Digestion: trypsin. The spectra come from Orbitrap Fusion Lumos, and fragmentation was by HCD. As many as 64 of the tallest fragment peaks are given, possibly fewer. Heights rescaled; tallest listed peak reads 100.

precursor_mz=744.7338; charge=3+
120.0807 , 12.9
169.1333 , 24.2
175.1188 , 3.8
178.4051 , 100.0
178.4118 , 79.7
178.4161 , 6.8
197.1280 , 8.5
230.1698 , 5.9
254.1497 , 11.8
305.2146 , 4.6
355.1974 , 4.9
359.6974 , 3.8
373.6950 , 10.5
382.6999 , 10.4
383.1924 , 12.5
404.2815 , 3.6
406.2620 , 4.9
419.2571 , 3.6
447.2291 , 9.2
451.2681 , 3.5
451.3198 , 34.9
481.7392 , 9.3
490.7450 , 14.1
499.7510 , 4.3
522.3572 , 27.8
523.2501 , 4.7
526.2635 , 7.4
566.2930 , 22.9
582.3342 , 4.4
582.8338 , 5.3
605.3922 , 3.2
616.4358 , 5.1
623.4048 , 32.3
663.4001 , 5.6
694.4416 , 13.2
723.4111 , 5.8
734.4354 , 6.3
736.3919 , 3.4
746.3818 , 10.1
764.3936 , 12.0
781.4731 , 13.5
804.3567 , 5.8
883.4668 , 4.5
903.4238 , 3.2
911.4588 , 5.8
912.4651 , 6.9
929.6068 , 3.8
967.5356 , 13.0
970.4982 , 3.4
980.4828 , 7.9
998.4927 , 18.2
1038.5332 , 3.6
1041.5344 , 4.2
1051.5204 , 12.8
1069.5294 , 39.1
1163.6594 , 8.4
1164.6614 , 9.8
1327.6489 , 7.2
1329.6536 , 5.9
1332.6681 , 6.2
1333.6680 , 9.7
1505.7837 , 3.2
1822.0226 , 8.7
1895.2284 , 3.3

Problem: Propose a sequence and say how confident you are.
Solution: [TMTpro]-TC[Carbamidomethyl]PTFSAPVGESATAK[TMTpro]
How sure: 99%

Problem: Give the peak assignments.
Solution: y1 451.3198 | y2 522.3572 | y3 623.4048 | y4 694.4416 | y5 781.4731 | y7 967.5356 | y9 1163.6594 | y9 2+ 582.3342 | b1 406.2620 | b2 566.2930 | b4 764.3936 | b5 911.4588 | b6 998.4927 | b7 1069.5294 | y3-H2O 605.3922 | b4-H2O 746.3818 | b6-H2O 980.4828 | b7-H2O 1051.5204 | a5 883.4668 | a6 970.4982 | a7 1041.5344 | internal PVG 254.1497 | internal SAPV 355.1974 | internal PVGE 383.1924 | imm(F) 120.0807 | intact tag 305.2146 | y9 2+ isotope 582.8338 | y9 isotope 1164.6614

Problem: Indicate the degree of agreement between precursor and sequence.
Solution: By calculation the m/z is 744.7324, which means an error of +1.9 ppm.